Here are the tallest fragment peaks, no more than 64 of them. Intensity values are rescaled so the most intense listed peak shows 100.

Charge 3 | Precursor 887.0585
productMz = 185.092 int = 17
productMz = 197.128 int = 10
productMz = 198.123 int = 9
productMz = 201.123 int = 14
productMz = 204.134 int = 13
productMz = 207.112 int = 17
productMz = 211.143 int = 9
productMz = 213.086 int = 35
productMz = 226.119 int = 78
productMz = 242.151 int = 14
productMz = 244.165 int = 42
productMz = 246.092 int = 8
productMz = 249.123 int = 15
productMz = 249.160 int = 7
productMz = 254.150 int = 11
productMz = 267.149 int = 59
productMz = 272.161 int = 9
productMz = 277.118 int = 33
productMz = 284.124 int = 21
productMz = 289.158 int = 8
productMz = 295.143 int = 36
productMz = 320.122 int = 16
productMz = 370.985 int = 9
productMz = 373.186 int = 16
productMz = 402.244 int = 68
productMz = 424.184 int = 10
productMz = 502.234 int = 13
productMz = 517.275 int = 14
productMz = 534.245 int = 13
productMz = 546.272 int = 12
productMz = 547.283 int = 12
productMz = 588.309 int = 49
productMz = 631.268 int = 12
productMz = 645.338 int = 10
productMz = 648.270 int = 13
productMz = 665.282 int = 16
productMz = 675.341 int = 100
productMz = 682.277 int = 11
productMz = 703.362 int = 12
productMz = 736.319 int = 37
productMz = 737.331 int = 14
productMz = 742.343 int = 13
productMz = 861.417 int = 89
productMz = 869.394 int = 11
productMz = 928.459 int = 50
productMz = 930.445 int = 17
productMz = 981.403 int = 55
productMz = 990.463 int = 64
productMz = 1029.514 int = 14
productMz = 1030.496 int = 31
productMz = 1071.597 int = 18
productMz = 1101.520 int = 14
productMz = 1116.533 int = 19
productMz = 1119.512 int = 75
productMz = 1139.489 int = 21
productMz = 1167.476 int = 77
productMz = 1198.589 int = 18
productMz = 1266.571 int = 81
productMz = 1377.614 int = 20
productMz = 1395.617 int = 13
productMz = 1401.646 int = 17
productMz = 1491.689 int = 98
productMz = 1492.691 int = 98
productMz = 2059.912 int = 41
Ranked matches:
#1 ANHGPGMAMNWPQFEEWSADLNR as its M+1 isotope, highly likely, 90%
Modified residues: none; Molecular formula: C116H164N34O35S2; Theoretical neutral mass: 2657.1540 Da; Intensity explained: 62%; Protein's organism: Homo sapiens; Neutral mass: 2658.154 Da (M+1 peak)
Fragment assignments: 198.123 internal PQ-CO; 226.119 internal PQ; 246.092 internal MN; 249.123 internal FE-CO; 277.118 internal FE; 289.158 y2; 373.186 internal PQF; 402.244 y3; 517.275 y4; 534.245 b6; 588.309 y5; 631.268 internal PQFEE; 665.282 b7; 675.341 y6; 736.319 b8; 737.331 y12-H2O++; 861.417 y7; 981.403 b10; 990.463 y8; 1119.512 y9; 1139.489 a11; 1167.476 b11; 1266.571 y10; 1377.614 y11-NH3; 1491.689 y12; 1492.691 y12 isotope

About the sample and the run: Organism of origin: Homo sapiens. Sample conditions: material: colon mucosa biopsy; clinical group: rheumatoid arthritis, gastrointestinal healthy; method: label-free LC-MS/MS, Q Exactive Plus, positive DDA. Protease for the digest: trypsin. Fragmentation used: HCD.